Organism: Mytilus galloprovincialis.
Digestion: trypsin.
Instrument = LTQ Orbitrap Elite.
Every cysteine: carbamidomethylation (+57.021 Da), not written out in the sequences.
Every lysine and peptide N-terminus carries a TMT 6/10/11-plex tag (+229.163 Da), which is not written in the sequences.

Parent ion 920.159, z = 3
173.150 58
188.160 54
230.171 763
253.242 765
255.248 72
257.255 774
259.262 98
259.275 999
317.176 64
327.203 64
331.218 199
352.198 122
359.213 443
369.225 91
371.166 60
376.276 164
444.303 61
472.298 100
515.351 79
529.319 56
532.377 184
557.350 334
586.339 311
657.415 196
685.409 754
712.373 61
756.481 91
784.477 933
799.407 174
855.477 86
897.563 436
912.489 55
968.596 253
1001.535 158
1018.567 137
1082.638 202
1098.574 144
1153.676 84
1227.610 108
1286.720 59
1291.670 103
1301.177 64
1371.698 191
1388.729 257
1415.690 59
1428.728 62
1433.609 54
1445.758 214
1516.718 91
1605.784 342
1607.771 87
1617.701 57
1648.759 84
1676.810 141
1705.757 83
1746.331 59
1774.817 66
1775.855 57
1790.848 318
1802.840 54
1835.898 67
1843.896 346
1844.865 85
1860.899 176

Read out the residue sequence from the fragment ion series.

The precursor ion (m/z 920.159, charge 3+) has a neutral mass of 2757.455 Da.

From a start of water plus a proton (19.018), the y ions read from the C-terminal end:
y1 376.276: +357.258 = K(+229.16)
y2 532.377: +156.101 = R
y ion 1018.567: +486.190 = an unassigned stretch
y ion 1291.670: +273.103 = a gap that may be C(+57.02) + L/I, or S + W (this step gives no order)
y ion 1388.729: +97.059 = P
y ion 1445.758: +57.029 = G
y ion 1605.784: +160.026 = C(+57.02)
y ion 1676.810: +71.026 = A
y ion 1790.848: +114.038 = N
MH+ - last y ion: 967.61 = an unassigned stretch

From a start of one proton (1.007), the b ions read from the N-terminal end:
b1 359.213: +358.206 = E with the terminal +229.16
b2 472.298: +113.085 = L/I
b3 529.319: +57.021 = G
b4 586.339: +57.020 = G
b5 685.409: +99.070 = V
b6 784.477: +99.068 = V
b7 897.563: +113.086 = L/I
b8 968.596: +71.033 = A
b9 1082.638: +114.042 = N
b10 1153.676: +71.038 = A

These singly charged ions give only part of the sequence: ELGGVVLANACGP<gap 273.103><gap 486.190>RK. Mass does not tell L from I, so L stands for either.

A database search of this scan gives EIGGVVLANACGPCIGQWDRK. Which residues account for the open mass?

Gap 273.103 -> C[Carbamidomethyl]I (273.115)
Gap 486.190 -> GQWD (486.186)
Peptide mass: 2757.446 Da (calculated).

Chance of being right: 99%
Fragment matches:
- 230.17: cleaved tag
- 327.20: IGGV internal
- 331.22: a1
- 359.21: b1
- 376.28: y1
- 444.30: a2
- 472.30: b2
- 515.35: y2-NH3
- 529.32: b3
- 532.38: y2
- 586.34: b4
- 657.42: a5
- 685.41: b5
- 756.48: a6
- 784.48: b6
- 897.56: b7
- 968.60: b8
- 1001.54: y6-NH3
- 1018.57: y6
- 1082.64: b9
- 1153.68: b10
- 1291.67: y8
- 1371.70: y9-NH3
- 1388.73: y9
- 1428.73: y10-NH3
- 1445.76: y10
- 1605.78: y11
- 1676.81: y12
- 1790.85: y13
- 1843.90: y14-H2O
- 1844.87: y14-NH3